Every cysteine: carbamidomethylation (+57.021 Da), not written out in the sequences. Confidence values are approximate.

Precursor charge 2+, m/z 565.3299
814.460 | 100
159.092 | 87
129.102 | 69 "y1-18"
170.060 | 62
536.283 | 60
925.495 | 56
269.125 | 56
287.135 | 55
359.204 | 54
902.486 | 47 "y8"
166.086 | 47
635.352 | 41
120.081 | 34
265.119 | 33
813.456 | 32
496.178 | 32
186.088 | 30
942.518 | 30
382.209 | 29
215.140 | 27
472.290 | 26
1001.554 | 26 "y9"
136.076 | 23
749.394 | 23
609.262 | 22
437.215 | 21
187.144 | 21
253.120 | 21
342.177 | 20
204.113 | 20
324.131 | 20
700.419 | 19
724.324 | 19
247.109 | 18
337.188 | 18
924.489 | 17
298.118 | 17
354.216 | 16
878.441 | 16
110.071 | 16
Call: KVDLDILGEK
How sure: tentative
Alternatives: none
Neutral mass: 1128.645 Da

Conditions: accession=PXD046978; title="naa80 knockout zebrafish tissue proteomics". The sample originates from Danio rerio. Experimental condition: material: gut; genotype: wild type. Digest: trypsin. Spectra were recorded on Orbitrap Exploris 480 using HCD fragmentation.